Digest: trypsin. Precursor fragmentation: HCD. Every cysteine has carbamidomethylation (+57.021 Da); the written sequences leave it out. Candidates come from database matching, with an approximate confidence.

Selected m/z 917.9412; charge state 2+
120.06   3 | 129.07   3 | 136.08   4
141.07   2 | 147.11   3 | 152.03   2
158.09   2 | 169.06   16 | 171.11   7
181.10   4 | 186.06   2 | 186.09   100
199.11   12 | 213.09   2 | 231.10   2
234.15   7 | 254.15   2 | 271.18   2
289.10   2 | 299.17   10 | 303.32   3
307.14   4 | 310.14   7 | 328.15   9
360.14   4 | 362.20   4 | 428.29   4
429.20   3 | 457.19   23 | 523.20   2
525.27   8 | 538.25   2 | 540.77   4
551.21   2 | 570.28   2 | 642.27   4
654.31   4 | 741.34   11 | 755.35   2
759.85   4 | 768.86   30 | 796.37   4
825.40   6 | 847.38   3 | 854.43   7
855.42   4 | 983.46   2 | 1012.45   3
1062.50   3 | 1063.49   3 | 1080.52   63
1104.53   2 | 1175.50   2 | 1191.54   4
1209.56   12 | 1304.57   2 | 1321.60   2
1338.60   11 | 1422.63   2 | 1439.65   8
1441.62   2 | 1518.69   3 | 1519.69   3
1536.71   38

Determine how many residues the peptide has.
Length: 16 residues.

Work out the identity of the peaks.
{"136.08": "imm. Y", "147.11": "y1", "158.09": "a2", "169.06": "b2-NH3", "171.11": "int. PT-CO", "181.10": "int. PT-H2O", "186.09": "b2", "199.11": "int. PT", "213.09": "int. TE-H2O", "231.10": "int. TE", "234.15": "y2", "271.18": "a3", "299.17": "b3", "310.14": "int. PTE-H2O", "328.15": "int. PTE", "360.14": "int. TEE", "362.20": "y3", "457.19": "int. PTEE", "525.27": "y4", "540.77": "y9^2", "654.31": "y5", "741.34": "y6", "755.35": "b7", "759.85": "y13-H2O^2", "768.86": "y13^2", "825.40": "y14^2", "854.43": "y7", "1062.50": "y9-H2O", "1063.49": "y9-NH3", "1080.52": "y9", "1209.56": "y10", "1338.60": "y11", "1422.63": "y12-NH3", "1439.65": "y12", "1518.69": "y13-H2O", "1519.69": "y13-NH3", "1536.71": "y13"}

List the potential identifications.
- GQIPTEEPELSEYQSK (confidence 0.99)

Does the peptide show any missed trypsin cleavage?
Count: 0.